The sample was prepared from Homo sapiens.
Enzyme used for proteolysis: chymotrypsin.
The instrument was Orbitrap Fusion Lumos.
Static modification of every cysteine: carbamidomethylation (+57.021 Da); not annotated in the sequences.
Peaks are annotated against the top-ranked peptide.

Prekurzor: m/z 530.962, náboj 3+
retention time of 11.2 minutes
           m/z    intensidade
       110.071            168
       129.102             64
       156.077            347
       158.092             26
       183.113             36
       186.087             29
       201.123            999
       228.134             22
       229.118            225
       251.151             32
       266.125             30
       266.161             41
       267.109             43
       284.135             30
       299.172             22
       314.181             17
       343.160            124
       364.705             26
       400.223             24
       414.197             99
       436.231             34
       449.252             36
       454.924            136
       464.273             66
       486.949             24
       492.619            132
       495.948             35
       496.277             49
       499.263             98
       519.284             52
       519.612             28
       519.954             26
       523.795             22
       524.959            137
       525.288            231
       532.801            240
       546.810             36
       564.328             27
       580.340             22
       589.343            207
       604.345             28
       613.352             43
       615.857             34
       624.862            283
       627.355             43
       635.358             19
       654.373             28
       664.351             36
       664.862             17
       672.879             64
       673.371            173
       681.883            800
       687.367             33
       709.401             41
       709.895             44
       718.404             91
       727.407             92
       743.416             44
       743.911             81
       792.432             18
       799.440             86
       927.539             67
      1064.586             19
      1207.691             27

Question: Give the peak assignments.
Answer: 156.077 = y1 | 284.135 = y2 | 499.263 = y4 | 627.355 = y5 | 314.181 = y5^2 | 364.705 = y6^2 | 799.440 = y7 | 400.223 = y7^2 | 927.539 = y8 | 464.273 = y8^2 | 1064.586 = y9 | 532.801 = y9^2 | 589.343 = y10^2 | 624.862 = y11^2 | 681.883 = y12^2 | 454.924 = y12^3 | 492.619 = y13^3 | 229.118 = b2 | 343.160 = b3 | 414.197 = b4 | 792.432 = b7 | 546.810 = b10^2 | 654.373 = b12^2 | 718.404 = b13^2 | 266.125 = y2-H2O | 267.109 = y2-NH3 | 523.795 = y9-H2O^2 | 580.340 = y10-H2O^2 | 615.857 = y11-H2O^2 | 672.879 = y12-H2O^2 | 673.371 = y12-NH3^2 | 709.401 = b13-H2O^2 | 709.895 = b13-NH3^2 | 201.123 = a2 | 524.959 = precursor-H2O^3 | 525.288 = precursor-NH3^3 | 158.092 = int(NA-CO) | 186.087 = int(NA) | 228.134 = int(LN) | 251.151 = int(LH) | 266.161 = int(HK) | 299.172 = int(LNA) | 436.231 = int(NALH) | 110.071 = imm. H

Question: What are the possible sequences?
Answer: DLNALHKATKSKQH (prob. 0.99)